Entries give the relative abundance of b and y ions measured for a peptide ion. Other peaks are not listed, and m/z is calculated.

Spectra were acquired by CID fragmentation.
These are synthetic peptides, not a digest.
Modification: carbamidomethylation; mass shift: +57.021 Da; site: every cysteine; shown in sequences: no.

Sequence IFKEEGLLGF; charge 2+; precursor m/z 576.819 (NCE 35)
166.086[0.100] <y1>
223.108[0.470] <y2>
336.192[0.210] <y3>
389.255[0.080] <b3>
449.276[0.020] <y4>
465.768[0.040] <b8^2>
494.279[0.330] <b9^2>
506.297[0.130] <y5>
518.297[0.140] <b4>
520.277[0.030] <y9^2>
635.340[0.130] <y6>
647.340[0.180] <b5>
704.361[0.030] <b6>
764.383[0.090] <y7>
817.445[0.400] <b7>
930.529[1.000] <b8>
987.551[0.330] <b9>

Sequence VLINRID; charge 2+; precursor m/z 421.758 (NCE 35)
134.045[0.020] <y1>
213.160[0.400] <b2>
247.129[0.020] <y2>
315.682[0.060] <y5^2>
326.244[0.060] <b3>
355.240[0.100] <b6^2>
372.224[0.060] <y6^2>
403.230[0.050] <y3>
440.287[0.020] <b4>
517.273[0.210] <y4>
596.388[0.060] <b5>
630.357[1.000] <y5>
709.472[0.070] <b6>
743.441[0.050] <y6>

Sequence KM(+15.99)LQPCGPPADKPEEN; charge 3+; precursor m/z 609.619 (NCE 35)
262.103[0.010] <y2>
387.685[0.040] <b6^2>
389.222[0.040] <b3>
416.196[0.080] <b7^2>
450.209[0.050] <y8^2>
464.723[0.240] <b8^2>
488.199[0.050] <y4>
498.735[1.000] <y9^2>
513.249[0.050] <b9^2>
517.280[0.370] <b4>
527.246[0.200] <y10^2>
548.768[0.150] <b10^2>
616.294[0.030] <y5>
655.788[0.650] <y12^2>
670.328[0.060] <b12^2>
719.817[0.080] <y13^2>
731.321[0.120] <y6>
774.364[0.180] <b6>
776.359[0.050] <y14^2>
783.376[0.200] <b14^2>
802.358[0.050] <y7>
831.385[0.440] <b7>
847.897[0.620] <b15^2>
849.877[0.070] <y15^2>
899.411[0.350] <y8>
928.438[0.010] <b8>
996.463[0.090] <y9>
1053.485[0.060] <y10>

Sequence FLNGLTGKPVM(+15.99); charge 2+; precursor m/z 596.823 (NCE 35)
261.160[0.130] <b2>
362.174[0.230] <y3>
375.203[0.080] <b3>
381.215[0.030] <y7^2>
432.224[0.120] <b4>
466.747[0.080] <y9^2>
490.269[0.070] <y4>
514.300[0.030] <b10^2>
523.289[0.050] <y10^2>
545.308[0.200] <b5>
547.291[0.610] <y5>
646.356[0.120] <b6>
648.339[1.000] <y6>
703.377[0.020] <b7>
761.423[0.140] <y7>
818.444[0.250] <y8>
831.472[0.160] <b8>
932.487[0.370] <y9>
1027.594[0.110] <b10>

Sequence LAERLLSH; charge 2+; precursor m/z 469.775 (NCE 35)
156.077[0.660] <y1>
185.128[0.070] <b2>
235.640[0.020] <b4^2>
243.109[0.440] <y2>
313.193[0.080] <y5^2>
314.171[0.030] <b3>
348.724[0.020] <b6^2>
356.193[0.100] <y3>
377.714[0.130] <y6^2>
392.240[0.020] <b7^2>
413.233[0.240] <y7^2>
583.356[0.140] <b5>
625.378[0.100] <y5>
696.440[0.870] <b6>
754.421[0.230] <y6>
783.472[1.000] <b7>
825.458[0.080] <y7>

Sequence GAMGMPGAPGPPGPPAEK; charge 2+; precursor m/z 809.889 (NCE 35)
317.128[0.020] <b4>
448.168[0.140] <b5>
473.753[0.030] <y10^2>
541.298[0.030] <y5>
545.221[0.020] <b6>
586.309[0.680] <y13^2>
598.320[0.010] <y6>
602.242[0.020] <b7>
651.829[0.050] <y14^2>
673.280[0.470] <b8>
680.340[0.050] <y15^2>
695.372[0.030] <y7>
745.860[0.060] <y16^2>
792.425[0.070] <y8>
827.354[0.020] <b10>
849.446[0.020] <y9>
924.407[0.010] <b11>
946.499[0.900] <y10>
1017.536[0.040] <y11>
1074.558[0.050] <y12>
1078.481[0.040] <b13>
1171.611[1.000] <y13>
1343.624[0.010] <b16>
1472.666[0.040] <b17>